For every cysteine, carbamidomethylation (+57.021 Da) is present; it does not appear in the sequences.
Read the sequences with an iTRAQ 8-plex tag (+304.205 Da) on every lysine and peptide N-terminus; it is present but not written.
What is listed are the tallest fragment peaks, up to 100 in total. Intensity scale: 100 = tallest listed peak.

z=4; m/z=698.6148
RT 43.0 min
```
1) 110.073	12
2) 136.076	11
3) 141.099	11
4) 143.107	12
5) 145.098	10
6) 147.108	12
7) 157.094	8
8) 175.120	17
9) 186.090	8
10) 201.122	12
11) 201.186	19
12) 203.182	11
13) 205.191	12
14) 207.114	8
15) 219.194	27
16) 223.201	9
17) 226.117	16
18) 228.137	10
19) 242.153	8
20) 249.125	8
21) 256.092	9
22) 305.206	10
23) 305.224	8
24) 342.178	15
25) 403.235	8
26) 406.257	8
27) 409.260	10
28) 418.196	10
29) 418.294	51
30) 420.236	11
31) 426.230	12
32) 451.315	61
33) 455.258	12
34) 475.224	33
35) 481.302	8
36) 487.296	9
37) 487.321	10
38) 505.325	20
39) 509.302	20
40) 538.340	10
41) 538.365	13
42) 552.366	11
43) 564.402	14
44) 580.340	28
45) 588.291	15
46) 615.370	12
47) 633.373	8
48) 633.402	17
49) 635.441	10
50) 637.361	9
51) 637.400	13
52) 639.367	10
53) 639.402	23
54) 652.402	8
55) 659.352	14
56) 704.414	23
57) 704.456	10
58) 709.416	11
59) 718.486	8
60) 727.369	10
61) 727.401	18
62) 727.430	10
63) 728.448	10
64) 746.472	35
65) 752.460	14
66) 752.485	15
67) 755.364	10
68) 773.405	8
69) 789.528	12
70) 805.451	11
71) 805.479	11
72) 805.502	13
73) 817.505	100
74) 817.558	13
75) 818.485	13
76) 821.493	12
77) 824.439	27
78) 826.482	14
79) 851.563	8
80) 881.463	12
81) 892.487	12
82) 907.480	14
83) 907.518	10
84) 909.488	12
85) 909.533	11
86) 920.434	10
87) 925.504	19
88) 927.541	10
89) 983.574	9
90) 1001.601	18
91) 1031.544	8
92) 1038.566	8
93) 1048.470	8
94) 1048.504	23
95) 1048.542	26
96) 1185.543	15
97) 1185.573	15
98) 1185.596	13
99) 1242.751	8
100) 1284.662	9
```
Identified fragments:
* 175.120 = y1 +R
* 418.196 = y4 +GAD
* 475.224 = y5 +G
* 659.352 = y7 +AL
* 773.405 = y8 +N
* 1048.504 = y11 +GAF
* 1185.573 = y12 +H
* 1284.662 = y13 +V
* 418.294 = b1 +L
* 505.325 = b2 +S
* 652.402 = b3 +F
* 709.416 = b4 +G
* 824.439 = b5 +D
* 925.504 = b6 +T
* 1038.566 = b7 +L
* 755.364 = y15-NH3^2
* 487.321 = b2-H2O
* 907.480 = b6-H2O
* 342.178 = int(VQN)
* 110.073 = immonium H
Sequence: LSFGDTLQVQNVHGAFNALGGADR - 99%
Molecular formula: C115[13C]7H191N36[15N]O38
Intensity explained: 23%
Cleavages seen: 15 of 23
Protein match: Endoplasmic reticulum-Golgi intermediate compartment protein (ERGIC1, A0ABI7YZG3)
Position in protein: 191-214
Organism: Felis catus
Precursor neutral mass: 2790.430 Da
Stretches of unproven order: Q8-N11, G14-F16, A18-L19, G21-D23

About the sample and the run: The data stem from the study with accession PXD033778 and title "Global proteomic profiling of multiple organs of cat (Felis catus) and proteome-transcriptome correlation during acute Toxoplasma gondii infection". Organism: Felis catus. Sample conditions: time: 7 days post-infection. The protease used was trypsin. Instrument: TripleTOF 5600.